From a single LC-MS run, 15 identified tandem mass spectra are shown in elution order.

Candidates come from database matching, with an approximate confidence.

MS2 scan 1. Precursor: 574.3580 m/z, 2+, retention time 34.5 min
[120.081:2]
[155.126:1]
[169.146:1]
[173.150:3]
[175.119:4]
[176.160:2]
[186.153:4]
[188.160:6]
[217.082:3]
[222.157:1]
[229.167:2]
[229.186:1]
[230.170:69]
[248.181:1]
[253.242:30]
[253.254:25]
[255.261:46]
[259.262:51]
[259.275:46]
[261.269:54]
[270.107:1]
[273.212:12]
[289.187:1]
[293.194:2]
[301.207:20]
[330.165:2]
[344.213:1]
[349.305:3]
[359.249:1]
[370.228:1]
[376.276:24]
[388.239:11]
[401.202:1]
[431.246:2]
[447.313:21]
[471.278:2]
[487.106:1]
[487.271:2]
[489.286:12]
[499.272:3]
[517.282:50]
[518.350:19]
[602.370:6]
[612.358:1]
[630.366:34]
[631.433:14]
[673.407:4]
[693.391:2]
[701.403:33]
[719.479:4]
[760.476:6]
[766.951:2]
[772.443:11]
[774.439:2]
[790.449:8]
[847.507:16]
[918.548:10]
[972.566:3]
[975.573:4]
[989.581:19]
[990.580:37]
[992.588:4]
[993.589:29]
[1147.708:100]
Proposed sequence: (+229.16)-ASELAAK(+229.16) - 99%
Mods: a TMT 6/10/11-plex tag on the N-terminus and a TMT 6/10/11-plex tag on K7; Theoretical neutral mass: 1146.7014 Da; Intensity explained: 53%
Ion assignments: 230.170 intact tag, 273.212 a1, 301.207 b1, 330.165 internal SEL, 359.249 y1-17, 370.228 b2-18, 376.276 y1, 388.239 b2, 401.202 internal SELA, 447.313 y2, 489.286 a3, 499.272 b3-18, 517.282 b3, 518.350 y3, 602.370 a4, 612.358 b4-18, 630.366 b4, 631.433 y4, 673.407 a5, 701.403 b5, 760.476 y5, 772.443 b6, 847.507 y6, 1147.708 precursor

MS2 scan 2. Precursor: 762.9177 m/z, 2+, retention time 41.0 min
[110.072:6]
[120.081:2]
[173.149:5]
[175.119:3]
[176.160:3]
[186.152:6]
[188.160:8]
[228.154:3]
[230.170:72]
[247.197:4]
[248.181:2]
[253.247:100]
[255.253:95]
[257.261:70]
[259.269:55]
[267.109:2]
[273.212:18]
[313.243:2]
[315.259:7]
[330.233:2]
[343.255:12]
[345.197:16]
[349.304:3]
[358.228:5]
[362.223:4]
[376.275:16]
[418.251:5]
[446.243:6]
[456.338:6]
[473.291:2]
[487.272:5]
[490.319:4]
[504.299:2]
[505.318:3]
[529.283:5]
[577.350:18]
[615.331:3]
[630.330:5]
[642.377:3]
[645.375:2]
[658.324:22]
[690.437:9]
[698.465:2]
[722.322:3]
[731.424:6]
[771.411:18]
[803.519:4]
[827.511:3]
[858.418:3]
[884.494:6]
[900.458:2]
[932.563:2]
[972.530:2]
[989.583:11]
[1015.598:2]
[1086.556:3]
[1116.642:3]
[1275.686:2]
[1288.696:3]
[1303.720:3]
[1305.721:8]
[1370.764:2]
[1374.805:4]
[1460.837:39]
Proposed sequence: (+229.16)-DTM(+15.99)EIISNK(+229.16) - 90%
Mods: a TMT 6/10/11-plex tag on the N-terminus, oxidation on M3 and a TMT 6/10/11-plex tag on K9; Theoretical neutral mass: 1523.8271 Da; Intensity explained: 28%
Ion assignments: 230.170 intact tag, 345.197 b1, 376.275 y1, 418.251 a2, 446.243 b2, 473.291 y2-17, 490.319 y2, 529.283 b3-64, 577.350 y3, 658.324 b4-64, 690.437 y4, 722.322 b4, 771.411 b5-64, 803.519 y5, 884.494 b6-64, 932.563 y6, 1015.598 y7-64, 1116.642 y8-64

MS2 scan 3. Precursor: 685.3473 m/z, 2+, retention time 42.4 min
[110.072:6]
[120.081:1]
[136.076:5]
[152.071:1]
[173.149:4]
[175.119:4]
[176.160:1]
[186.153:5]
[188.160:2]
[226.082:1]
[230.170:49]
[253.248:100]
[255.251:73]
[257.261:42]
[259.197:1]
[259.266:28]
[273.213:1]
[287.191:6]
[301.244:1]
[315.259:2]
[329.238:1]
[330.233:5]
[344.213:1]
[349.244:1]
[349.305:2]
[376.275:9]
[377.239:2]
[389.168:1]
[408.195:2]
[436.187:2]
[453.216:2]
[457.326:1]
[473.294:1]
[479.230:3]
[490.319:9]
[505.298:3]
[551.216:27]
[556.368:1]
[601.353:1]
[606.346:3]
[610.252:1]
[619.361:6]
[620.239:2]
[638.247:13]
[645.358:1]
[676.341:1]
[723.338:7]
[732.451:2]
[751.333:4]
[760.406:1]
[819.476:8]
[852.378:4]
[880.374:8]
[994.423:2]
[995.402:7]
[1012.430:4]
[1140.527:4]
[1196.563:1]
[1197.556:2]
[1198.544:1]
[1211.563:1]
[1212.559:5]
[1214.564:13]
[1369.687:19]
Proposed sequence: [+229.1629]-GC[+45.9877]DSLENK[+229.1629] - 90%
Ion assignments: 230.170 intact tag, 259.197 a1, 287.191 b1, 376.275 y1, 408.195 a2, 436.187 b2, 473.294 y2-17, 490.319 y2, 551.216 b3, 601.353 y3-18, 610.252 a4, 619.361 y3, 620.239 b4-18, 638.247 b4, 676.341 precursor-18(2+), 723.338 a5, 732.451 y4, 751.333 b5, 819.476 y5, 852.378 a6, 880.374 b6, 994.423 b7, 1369.687 precursor

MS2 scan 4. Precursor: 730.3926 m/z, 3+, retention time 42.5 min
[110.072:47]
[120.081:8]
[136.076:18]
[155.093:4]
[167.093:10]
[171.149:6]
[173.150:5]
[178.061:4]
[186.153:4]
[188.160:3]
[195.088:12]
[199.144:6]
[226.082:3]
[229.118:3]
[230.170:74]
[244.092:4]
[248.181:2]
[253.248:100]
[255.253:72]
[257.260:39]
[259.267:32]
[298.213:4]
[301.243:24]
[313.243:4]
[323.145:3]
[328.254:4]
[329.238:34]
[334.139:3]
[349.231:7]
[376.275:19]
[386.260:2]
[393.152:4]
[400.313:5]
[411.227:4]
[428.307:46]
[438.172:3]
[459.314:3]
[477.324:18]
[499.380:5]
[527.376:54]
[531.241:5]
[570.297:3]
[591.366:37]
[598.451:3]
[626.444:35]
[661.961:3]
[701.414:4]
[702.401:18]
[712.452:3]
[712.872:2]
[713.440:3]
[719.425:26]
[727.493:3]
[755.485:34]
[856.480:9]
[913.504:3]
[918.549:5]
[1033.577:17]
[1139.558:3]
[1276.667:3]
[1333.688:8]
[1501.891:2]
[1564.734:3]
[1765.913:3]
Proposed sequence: (+229.16)-VVVVEYDQDGHQNTK(+229.16) - 99%
Mods: a TMT 6/10/11-plex tag on the N-terminus and a TMT 6/10/11-plex tag on K15; Theoretical neutral mass: 2188.1530 Da; Intensity explained: 65%
Ion assignments: 110.072 H immonium, 136.076 Y immonium, 167.093 internal GH-28, 171.149 internal VV-28, 195.088 internal GH, 199.144 internal VV, 229.118 internal VE, 230.170 intact tag, 244.092 internal DQ, 298.213 internal VVV, 301.243 a1, 323.145 internal GHQ, 329.238 b1, 376.275 y1, 400.313 a2, 428.307 b2, 438.172 internal QDGH, 459.314 y2-18, 477.324 y2, 499.380 a3, 527.376 b3, 591.366 y3, 598.451 a4, 626.444 b4, 701.414 y4-18, 702.401 y4-17, 719.425 y4, 727.493 a5, 755.485 b5, 856.480 y5, 913.504 y6, 918.549 b6, 1033.577 b7, 1139.558 y8-17, 1276.667 b9, 1333.688 b10

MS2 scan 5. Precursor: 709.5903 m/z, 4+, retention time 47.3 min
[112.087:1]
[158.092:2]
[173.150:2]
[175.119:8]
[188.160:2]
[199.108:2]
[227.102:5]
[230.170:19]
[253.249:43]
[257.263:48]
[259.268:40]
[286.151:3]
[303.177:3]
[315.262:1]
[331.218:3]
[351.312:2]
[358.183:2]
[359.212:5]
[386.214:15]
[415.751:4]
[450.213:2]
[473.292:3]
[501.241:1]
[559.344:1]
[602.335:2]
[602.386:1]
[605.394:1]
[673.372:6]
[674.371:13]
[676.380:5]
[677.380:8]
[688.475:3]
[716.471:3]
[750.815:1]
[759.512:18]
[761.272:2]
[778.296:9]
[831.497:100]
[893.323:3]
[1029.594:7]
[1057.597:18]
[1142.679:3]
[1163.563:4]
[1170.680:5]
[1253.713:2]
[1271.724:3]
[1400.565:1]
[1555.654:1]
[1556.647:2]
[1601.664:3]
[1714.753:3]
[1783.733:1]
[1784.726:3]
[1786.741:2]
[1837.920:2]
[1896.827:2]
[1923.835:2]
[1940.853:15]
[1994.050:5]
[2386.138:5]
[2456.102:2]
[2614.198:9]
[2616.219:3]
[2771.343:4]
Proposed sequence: [+229.1629]-EK[+229.1629]DPELTTC[+45.9877]K[+229.1629]DQC[+45.9877]DM[+15.9949]QR - 90%
Ion assignments: 112.087 R-17 immonium, 158.092 y1-17, 175.119 y1, 230.170 intact tag, 286.151 y2-17, 303.177 y2, 331.218 a1, 359.212 b1, 386.214 y3-64, 450.213 y3, 501.241 y4-64, 688.475 a2, 716.471 b2, 778.296 y6-64, 831.497 b3, 893.323 y7-64, 1029.594 a5, 1057.597 b5, 1142.679 a6, 1170.680 b6, 1253.713 b7-18, 1271.724 b7, 1601.664 y11-64, 1714.753 y12-64, 1940.853 y14-64, 1994.050 b11, 2386.138 b14

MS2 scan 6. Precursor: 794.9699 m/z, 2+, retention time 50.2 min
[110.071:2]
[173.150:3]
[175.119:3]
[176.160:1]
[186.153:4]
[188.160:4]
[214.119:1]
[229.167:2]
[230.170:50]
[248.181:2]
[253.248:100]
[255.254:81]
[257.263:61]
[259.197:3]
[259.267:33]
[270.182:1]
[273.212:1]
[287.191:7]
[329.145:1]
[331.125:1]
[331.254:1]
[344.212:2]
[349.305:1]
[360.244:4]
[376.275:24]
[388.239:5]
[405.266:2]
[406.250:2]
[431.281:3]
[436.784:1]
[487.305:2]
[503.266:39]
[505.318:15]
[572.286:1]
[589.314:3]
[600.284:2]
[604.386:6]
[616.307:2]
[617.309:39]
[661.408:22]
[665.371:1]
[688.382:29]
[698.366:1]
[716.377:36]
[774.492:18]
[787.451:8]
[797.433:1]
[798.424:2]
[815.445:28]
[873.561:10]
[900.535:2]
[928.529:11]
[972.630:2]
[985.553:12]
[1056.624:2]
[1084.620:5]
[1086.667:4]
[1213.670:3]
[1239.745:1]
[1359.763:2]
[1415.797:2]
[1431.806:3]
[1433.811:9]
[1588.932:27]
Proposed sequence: (+229.16)-GTDNVVLGVEK(+229.16) - 99%
Mods: a TMT 6/10/11-plex tag on the N-terminus and a TMT 6/10/11-plex tag on K11; Theoretical neutral mass: 1587.9238 Da; Intensity explained: 56%
Ion assignments: 230.170 intact tag, 259.197 a1, 270.182 internal VLG, 287.191 b1, 329.145 internal DNV, 331.125 internal TDN, 360.244 a2, 376.275 y1, 388.239 b2, 487.305 y2-18, 503.266 b3, 505.318 y2, 589.314 a4, 600.284 b4-17, 604.386 y3, 617.309 b4, 661.408 y4, 688.382 a5, 698.366 b5-18, 716.377 b5, 774.492 y5, 787.451 a6, 797.433 b6-18, 798.424 b6-17, 815.445 b6, 873.561 y6, 900.535 a7, 928.529 b7, 972.630 y7, 985.553 b8, 1056.624 a9, 1084.620 b9, 1086.667 y8, 1213.670 b10, 1588.932 precursor

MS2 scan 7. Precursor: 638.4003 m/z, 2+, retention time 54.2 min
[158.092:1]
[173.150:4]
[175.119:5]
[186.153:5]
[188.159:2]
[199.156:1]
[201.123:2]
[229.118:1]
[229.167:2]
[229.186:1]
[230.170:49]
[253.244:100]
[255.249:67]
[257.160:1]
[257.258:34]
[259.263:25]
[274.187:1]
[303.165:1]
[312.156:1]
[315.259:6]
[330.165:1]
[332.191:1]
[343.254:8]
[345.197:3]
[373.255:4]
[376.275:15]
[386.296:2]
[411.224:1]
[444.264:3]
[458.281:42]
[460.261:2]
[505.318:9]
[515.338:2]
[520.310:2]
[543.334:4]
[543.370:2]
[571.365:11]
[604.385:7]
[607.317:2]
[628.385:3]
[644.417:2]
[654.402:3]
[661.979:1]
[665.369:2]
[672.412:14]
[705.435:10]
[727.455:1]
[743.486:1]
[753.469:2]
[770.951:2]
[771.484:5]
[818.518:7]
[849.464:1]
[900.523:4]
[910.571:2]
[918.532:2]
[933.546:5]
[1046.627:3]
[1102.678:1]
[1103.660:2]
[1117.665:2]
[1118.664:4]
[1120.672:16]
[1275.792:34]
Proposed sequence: (+229.16)-LDITVEK(+229.16) - 99%
Mods: a TMT 6/10/11-plex tag on the N-terminus and a TMT 6/10/11-plex tag on K7; Theoretical neutral mass: 1274.7851 Da; Intensity explained: 43%
Ion assignments: 230.170 intact tag, 312.156 internal DIT-18, 315.259 a1, 330.165 internal DIT, 343.254 b1, 376.275 y1, 458.281 b2, 505.318 y2, 543.370 a3, 571.365 b3, 604.385 y3, 644.417 a4, 654.402 b4-18, 672.412 b4, 705.435 y4, 743.486 a5, 753.469 b5-18, 771.484 b5, 818.518 y5, 900.523 b6, 933.546 y6, 1275.792 precursor

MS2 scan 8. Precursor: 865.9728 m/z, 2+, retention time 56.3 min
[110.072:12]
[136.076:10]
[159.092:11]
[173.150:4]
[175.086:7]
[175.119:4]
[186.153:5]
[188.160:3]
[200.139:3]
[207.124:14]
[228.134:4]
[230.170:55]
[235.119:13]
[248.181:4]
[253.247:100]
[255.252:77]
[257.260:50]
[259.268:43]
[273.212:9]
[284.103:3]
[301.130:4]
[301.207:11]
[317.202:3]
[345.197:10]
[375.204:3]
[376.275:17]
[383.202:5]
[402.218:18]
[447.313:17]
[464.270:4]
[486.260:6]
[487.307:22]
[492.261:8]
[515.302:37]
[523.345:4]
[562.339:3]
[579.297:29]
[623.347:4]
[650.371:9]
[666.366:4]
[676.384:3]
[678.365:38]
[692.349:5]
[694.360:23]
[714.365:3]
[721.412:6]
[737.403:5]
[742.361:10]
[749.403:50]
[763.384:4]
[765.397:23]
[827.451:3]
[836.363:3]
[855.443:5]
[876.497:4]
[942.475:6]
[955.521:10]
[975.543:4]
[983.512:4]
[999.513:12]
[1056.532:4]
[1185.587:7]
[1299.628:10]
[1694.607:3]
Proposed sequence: (+229.16)-AYDYLSINDAK(+229.16) - 90%
Mods: a TMT 6/10/11-plex tag on the N-terminus and a TMT 6/10/11-plex tag on K11; Theoretical neutral mass: 1729.9292 Da; Intensity explained: 21%
Ion assignments: 136.076 Y immonium, 230.170 intact tag, 273.212 a1, 301.207 b1, 376.275 y1, 447.313 y2, 464.270 b2, 562.339 y3, 579.297 b3, 676.384 y4, 714.365 a4, 742.361 b4, 827.451 a5, 855.443 b5, 876.497 y6, 942.475 b6

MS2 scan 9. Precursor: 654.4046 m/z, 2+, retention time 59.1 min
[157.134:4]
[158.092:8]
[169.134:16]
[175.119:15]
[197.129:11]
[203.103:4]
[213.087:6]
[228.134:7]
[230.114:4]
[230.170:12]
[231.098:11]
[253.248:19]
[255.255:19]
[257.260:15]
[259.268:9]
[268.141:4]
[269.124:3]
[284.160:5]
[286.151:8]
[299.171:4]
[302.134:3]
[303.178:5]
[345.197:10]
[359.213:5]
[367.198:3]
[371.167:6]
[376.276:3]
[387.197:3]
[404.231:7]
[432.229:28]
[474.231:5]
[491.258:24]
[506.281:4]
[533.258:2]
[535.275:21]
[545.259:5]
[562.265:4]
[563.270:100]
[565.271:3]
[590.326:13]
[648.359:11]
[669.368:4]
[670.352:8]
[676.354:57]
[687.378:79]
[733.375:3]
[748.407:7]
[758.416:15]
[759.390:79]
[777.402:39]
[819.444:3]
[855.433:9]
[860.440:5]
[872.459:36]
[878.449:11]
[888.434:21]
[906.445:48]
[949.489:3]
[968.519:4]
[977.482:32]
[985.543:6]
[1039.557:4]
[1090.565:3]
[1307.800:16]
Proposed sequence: (+229.16)-EFIEALK(+229.16) - 90%
Mods: a TMT 6/10/11-plex tag on the N-terminus and a TMT 6/10/11-plex tag on K7; Theoretical neutral mass: 1306.7902 Da; Intensity explained: 5%
Ion assignments: 230.170 intact tag, 359.213 b1, 376.276 y1, 506.281 b2, 748.407 b4, 819.444 b5, 1307.800 precursor
Likely also present: (+229.16)-DSMITEALNAPVSTQR/3 at m/z 654.68, with 175.119 y1, 303.178 y2, 432.229 b2, 491.258 y4, 563.270 b3, 590.326 y5, 676.354 b4, 687.378 y6, 758.416 y7, 777.402 b5, 872.459 y8, 906.445 b6, 977.482 b7, 985.543 y9, 1090.565 b8

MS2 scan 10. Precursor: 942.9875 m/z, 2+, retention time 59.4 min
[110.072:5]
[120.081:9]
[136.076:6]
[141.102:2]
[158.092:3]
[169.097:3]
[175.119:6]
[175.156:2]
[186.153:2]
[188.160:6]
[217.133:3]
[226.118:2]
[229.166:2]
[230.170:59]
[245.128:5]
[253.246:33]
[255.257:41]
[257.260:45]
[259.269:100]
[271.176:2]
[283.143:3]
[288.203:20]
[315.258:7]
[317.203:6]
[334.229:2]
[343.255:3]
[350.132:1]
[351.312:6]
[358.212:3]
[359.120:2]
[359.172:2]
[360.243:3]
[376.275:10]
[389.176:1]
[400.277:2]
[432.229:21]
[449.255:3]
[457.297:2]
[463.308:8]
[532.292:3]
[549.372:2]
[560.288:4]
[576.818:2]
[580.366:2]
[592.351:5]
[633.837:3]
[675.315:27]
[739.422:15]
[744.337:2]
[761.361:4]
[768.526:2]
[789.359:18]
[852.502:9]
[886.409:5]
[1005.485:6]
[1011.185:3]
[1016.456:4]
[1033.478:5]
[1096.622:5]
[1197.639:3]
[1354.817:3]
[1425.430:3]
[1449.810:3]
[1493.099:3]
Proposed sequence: (+229.16)-SDQDNPFIFESK(+229.16) - 99%
Mods: a TMT 6/10/11-plex tag on the N-terminus and a TMT 6/10/11-plex tag on K12; Theoretical neutral mass: 1883.9671 Da; Intensity explained: 39%
Ion assignments: 120.081 F immonium, 230.170 intact tag, 317.203 b1, 358.212 internal PFI, 359.120 internal DQD, 359.172 internal NPF, 376.275 y1, 432.229 b2, 463.308 y2, 532.292 a3, 560.288 b3, 592.351 y3, 675.315 b4, 739.422 y4, 761.361 a5, 789.359 b5, 852.502 y5, 886.409 b6, 1005.485 a7, 1016.456 b7-17, 1033.478 b7, 1096.622 y7

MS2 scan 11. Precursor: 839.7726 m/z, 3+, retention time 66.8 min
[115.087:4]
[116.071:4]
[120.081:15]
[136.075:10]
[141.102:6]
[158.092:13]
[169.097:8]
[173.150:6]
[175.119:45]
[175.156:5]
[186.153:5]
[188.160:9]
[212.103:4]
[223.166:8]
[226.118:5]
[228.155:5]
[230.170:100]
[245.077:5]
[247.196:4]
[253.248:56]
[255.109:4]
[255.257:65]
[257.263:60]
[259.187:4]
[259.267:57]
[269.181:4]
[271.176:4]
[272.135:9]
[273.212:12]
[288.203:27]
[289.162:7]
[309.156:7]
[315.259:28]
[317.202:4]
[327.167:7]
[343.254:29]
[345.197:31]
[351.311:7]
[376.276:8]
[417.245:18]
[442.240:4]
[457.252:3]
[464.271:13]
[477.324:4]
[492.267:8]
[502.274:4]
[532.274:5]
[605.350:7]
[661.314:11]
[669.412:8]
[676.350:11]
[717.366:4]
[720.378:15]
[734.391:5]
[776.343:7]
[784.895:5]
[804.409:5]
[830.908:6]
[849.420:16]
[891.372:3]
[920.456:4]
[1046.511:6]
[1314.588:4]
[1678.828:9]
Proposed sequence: (+229.16)-FSPDQQNLIFQGDGYTTK(+229.16) - 90%
Mods: a TMT 6/10/11-plex tag on the N-terminus and a TMT 6/10/11-plex tag on K18; Theoretical neutral mass: 2516.2953 Da; Intensity explained: 20%
Ion assignments: 120.081 F immonium, 136.075 Y immonium, 230.170 intact tag, 376.276 y1, 464.271 b2, 477.324 y2, 676.350 b4, 804.409 b5, 1046.511 b7

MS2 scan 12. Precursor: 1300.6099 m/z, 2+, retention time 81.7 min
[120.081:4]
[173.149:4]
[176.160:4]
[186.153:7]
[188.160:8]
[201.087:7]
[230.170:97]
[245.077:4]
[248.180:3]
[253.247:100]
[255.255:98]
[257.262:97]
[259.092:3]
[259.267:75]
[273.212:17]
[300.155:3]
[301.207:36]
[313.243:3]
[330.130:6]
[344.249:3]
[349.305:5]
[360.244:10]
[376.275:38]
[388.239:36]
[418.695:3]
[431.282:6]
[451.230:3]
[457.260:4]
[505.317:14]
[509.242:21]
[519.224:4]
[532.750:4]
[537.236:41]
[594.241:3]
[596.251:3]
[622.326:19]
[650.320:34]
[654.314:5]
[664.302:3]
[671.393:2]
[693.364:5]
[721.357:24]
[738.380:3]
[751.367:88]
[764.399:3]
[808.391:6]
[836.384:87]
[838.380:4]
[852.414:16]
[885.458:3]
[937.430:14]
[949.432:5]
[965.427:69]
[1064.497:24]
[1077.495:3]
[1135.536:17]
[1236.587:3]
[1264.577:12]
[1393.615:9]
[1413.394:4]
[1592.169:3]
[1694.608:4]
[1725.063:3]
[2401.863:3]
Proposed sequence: [+229.1629]-ASC[+45.9877]LADEVAEEIQNTPC[+45.9877]EK[+229.1629] - 90%
Ion assignments: 201.087 internal AE, 230.170 intact tag, 245.077 internal DE, 259.092 internal EE, 273.212 a1, 300.155 internal LAD, 301.207 b1, 330.130 internal AEE, 360.244 a2, 376.275 y1, 388.239 b2, 505.317 y2, 509.242 a3, 519.224 b3-18, 537.236 b3, 622.326 a4, 650.320 b4, 654.314 y3, 693.364 a5, 721.357 b5, 751.367 y4, 808.391 a6, 836.384 b6, 852.414 y5, 937.430 a7, 949.432 y6-17, 965.427 b7, 1064.497 b8, 1077.495 y7-17, 1135.536 b9, 1236.587 a10, 1264.577 b10, 1393.615 b11

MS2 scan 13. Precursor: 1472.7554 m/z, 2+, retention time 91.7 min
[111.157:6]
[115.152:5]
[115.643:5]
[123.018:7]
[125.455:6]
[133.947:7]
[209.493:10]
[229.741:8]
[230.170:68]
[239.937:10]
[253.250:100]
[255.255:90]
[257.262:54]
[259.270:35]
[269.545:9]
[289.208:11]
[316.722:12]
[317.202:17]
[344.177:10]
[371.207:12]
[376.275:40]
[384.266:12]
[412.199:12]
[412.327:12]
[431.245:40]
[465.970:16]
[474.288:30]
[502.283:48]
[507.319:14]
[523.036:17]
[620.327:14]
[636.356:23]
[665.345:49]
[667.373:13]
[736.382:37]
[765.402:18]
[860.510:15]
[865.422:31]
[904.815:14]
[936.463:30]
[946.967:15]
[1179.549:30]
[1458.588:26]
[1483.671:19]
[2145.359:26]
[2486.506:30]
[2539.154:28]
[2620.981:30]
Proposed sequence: (+229.16)-SNAYAEAGADVVFIDALGSVEEMK(+229.16) - 99%
Mods: a TMT 6/10/11-plex tag on the N-terminus and a TMT 6/10/11-plex tag on K24; Theoretical neutral mass: 2943.4941 Da; Intensity explained: 42%
Ion assignments: 230.170 intact tag, 289.208 a1, 317.202 b1, 376.275 y1, 431.245 b2, 474.288 a3, 502.283 b3, 507.319 y2, 636.356 y3, 665.345 b4, 736.382 b5, 765.402 y4, 865.422 b6, 936.463 b7, 1179.549 b10

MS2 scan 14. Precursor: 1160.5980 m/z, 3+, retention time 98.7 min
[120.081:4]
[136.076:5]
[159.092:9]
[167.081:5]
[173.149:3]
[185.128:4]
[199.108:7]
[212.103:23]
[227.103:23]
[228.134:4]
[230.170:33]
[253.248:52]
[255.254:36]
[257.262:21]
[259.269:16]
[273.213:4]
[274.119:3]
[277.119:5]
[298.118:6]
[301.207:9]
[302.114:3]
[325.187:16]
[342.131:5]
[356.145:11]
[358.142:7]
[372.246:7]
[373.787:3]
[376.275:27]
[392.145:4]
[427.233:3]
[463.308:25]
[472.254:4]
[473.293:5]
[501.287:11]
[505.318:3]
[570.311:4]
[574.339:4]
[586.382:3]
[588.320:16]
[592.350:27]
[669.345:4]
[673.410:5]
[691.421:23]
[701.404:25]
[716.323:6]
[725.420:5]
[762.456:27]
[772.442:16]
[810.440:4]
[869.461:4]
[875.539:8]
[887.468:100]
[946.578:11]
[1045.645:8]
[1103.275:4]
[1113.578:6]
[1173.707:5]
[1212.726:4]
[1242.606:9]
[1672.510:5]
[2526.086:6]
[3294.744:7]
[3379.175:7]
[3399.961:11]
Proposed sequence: (+229.16)-AAESLADPEEYPNLFEDWQVALAVESK(+229.16) - 99%
Mods: a TMT 6/10/11-plex tag on the N-terminus and a TMT 6/10/11-plex tag on K27; Theoretical neutral mass: 3478.7550 Da; Intensity explained: 71%
Ion assignments: 120.081 F immonium, 136.076 Y immonium, 159.092 W immonium, 185.128 internal LA, 199.108 internal PE-28, 212.103 internal PN, 227.103 internal PE, 228.134 internal NL, 230.170 intact tag, 273.213 a1, 274.119 internal DW-28, 277.119 internal FE, 301.207 b1, 302.114 internal DW, 325.187 internal PNL, 342.131 internal DPE, 356.145 internal PEE, 372.246 b2, 376.275 y1, 392.145 internal FED, 463.308 y2, 472.254 internal PNLF, 473.293 a3, 501.287 b3, 570.311 b4-18, 574.339 y3-18, 588.320 b4, 592.350 y3, 673.410 y4-18, 691.421 y4, 701.404 b5, 716.323 internal PNLFED, 762.456 y5, 772.442 b6, 869.461 b7-18, 875.539 y6, 887.468 b7, 946.578 y7, 1045.645 y8, 1173.707 y9, 1242.606 b10

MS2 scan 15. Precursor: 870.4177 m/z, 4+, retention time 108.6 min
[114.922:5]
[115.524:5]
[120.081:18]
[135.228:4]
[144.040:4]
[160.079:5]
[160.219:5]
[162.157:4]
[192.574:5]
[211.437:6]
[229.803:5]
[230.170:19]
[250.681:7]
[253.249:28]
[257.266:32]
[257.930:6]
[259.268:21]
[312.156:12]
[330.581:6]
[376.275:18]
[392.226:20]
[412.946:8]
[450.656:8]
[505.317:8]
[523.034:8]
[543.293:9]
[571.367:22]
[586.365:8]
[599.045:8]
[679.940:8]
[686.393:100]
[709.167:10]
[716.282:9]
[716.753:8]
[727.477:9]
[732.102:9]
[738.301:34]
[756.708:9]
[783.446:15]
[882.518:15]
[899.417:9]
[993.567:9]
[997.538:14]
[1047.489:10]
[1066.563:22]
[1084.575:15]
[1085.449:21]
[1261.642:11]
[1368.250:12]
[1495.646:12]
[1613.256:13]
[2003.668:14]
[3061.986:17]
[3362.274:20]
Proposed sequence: [+229.1629]-LLDDPVDSIIFGC[+45.9877]SSC[+45.9877]AEEEERLMEK[+229.1629] - 90%
Ion assignments: 120.081 F immonium, 230.170 intact tag, 312.156 internal DPV, 376.275 y1, 505.317 y2, 571.367 b3, 686.393 b4, 783.446 b5, 882.518 b6, 899.417 y21(3+), 997.538 b7, 1066.563 b8-18, 1084.575 b8

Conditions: The biological material was derived from Lathyrus oleraceus subsp. oleraceus. Recorded for this sample: material: seed protein isolate. The proteins were cleaved with trypsin. Which instrument? Q Exactive.